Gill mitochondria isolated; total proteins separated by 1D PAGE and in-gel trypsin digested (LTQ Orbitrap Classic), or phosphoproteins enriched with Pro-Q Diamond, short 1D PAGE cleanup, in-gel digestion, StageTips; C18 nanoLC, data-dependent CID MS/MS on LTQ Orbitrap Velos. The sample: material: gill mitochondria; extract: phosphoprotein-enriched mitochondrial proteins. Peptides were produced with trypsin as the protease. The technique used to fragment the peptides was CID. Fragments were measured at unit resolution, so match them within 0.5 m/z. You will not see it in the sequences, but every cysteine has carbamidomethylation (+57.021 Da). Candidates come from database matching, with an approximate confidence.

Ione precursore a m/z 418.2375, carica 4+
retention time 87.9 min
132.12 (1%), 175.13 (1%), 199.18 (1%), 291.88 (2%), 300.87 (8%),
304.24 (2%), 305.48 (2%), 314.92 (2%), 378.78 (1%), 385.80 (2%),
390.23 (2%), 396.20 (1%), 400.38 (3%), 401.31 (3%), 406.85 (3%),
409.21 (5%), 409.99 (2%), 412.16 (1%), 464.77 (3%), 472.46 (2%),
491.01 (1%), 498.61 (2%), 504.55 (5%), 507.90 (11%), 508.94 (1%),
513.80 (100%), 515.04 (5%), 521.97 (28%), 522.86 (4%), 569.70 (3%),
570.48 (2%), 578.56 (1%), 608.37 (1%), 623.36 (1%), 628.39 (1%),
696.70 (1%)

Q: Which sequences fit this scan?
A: AKLDSIVNKGHDIFL 98%

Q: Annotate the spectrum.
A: 314.92 (b6++); 472.46 (y8++); 507.90 (b14-H2O+++); 513.80 (b10++ or b14+++); 521.97 (y9++)